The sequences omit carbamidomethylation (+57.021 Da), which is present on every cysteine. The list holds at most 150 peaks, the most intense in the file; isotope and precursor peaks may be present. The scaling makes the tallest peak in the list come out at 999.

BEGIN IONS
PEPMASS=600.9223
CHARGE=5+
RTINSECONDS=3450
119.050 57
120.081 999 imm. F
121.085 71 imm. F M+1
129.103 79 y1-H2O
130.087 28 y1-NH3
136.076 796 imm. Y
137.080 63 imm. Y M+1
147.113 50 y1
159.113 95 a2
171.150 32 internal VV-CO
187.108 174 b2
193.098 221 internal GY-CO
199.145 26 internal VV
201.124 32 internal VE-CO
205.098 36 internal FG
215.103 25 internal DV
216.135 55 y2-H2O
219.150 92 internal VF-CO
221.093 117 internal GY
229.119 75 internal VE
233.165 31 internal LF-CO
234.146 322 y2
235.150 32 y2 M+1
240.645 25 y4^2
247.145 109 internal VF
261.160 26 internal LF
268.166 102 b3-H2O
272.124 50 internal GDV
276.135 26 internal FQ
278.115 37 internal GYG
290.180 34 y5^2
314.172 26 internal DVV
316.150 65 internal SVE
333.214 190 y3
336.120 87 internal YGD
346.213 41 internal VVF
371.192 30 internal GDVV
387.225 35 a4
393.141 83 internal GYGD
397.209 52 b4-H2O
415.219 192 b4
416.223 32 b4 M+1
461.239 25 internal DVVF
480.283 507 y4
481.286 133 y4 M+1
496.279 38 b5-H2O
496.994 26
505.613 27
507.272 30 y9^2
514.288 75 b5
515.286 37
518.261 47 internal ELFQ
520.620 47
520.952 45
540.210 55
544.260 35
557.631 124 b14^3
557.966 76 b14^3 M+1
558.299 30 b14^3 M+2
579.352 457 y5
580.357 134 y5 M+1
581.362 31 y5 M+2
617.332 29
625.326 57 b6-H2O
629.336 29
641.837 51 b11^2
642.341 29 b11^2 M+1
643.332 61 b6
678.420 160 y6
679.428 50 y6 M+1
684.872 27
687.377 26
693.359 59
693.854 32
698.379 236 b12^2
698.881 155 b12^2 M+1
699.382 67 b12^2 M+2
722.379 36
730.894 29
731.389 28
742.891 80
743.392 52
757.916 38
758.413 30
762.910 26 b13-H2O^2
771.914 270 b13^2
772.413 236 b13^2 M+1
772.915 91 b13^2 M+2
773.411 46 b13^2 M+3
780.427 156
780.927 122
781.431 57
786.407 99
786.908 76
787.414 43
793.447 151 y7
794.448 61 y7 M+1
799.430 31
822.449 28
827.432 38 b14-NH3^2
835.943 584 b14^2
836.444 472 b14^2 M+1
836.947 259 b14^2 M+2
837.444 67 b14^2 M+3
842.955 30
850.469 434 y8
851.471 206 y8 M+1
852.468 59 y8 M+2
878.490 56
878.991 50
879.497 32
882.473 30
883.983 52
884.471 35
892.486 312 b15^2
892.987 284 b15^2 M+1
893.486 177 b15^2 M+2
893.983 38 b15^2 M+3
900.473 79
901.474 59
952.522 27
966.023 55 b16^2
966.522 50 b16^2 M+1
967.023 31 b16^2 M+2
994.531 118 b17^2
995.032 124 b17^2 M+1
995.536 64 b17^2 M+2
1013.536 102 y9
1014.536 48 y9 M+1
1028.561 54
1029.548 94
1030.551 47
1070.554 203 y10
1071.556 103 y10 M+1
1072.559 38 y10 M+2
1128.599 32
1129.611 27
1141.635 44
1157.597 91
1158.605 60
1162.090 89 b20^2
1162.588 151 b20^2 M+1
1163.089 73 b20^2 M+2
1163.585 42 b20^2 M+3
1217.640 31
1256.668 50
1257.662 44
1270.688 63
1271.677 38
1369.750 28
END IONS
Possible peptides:
1. VSVEVEKPREELFQLFGYGDVVFVSK - 99%
Chemical formula: C140H214N32O41
Intensity explained: 83%
Protein: Ketohexokinase (KHK, P50053)
Protein positions: 168-193
Protein's organism: Homo sapiens
Measured neutral mass: 2999.575 Da
Order not shown by the fragments: V1-S2, V3-E4, K7-E11

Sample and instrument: Sample: Homo sapiens. The enzyme used for digestion was trypsin. These are HCD spectra.